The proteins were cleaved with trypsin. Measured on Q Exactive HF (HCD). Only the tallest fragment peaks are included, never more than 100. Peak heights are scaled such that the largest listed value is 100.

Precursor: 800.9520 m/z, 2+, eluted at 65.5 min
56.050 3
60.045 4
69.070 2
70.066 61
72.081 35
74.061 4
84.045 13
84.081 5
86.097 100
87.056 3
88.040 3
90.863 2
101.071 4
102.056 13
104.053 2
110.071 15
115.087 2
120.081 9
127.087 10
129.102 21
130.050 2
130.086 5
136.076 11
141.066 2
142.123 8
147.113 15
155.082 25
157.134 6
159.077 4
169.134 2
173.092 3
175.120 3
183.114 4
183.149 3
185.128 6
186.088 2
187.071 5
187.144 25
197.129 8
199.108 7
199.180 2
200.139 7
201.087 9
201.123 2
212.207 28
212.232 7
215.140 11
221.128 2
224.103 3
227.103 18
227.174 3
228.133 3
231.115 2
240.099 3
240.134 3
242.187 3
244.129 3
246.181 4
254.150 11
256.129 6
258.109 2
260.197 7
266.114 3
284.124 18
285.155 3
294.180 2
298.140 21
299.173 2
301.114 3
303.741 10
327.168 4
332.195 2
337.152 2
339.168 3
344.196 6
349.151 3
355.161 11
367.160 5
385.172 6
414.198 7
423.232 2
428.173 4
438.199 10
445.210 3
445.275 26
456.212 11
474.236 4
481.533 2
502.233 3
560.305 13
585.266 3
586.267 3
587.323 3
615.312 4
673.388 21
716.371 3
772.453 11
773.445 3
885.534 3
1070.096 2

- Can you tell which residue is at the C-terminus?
  K, that is, lysine.

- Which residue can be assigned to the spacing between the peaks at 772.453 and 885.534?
  The two peaks differ by 113.081; this matches leucine or isoleucine (L/I), residue mass 113.084.

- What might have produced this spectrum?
  ITGPEAFLVLDGQLK (prob. 0.99)

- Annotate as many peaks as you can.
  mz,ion
70.066,immonium P
72.081,immonium V
74.061,immonium T
84.045,immonium E-H2O
84.081,immonium K-NH3
86.097,immonium L/I
88.040,immonium D
101.071,immonium Q
102.056,immonium E
120.081,immonium F
127.087,int(GP-CO)
129.102,y1-H2O
130.086,y1-NH3
141.066,int(TG-H2O)
147.113,y1
155.082,int(GP)
159.077,int(TG)
173.092,int(EA-CO)
186.088,int(GQ)
187.144,a2
197.129,b2-H2O
199.108,int(PE-CO)
201.087,int(EA)
215.140,b2
227.103,int(PE)
242.187,y2-H2O
254.150,b3-H2O
256.129,int(TGP)
260.197,y2
266.114,int(GPE-H2O)
284.124,int(GPE)
298.140,int(PEA)
299.173,int(GQL)
301.114,int(DGQ)
332.195,int(AFL)
355.161,int(GPEA)
385.172,int(TGPE)
414.198,int(LDGQ)
445.210,int(PEAF)
445.275,y4
560.305,y5
673.388,y6
716.371,b7
772.453,y7
885.534,y8

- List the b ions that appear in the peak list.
  b2 and b7.

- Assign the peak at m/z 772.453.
  The annotation at m/z 772.453 is y7, which stands for the last 7 residues (VLDGQLK), charge 1+.

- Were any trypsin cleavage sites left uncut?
  No missed sites.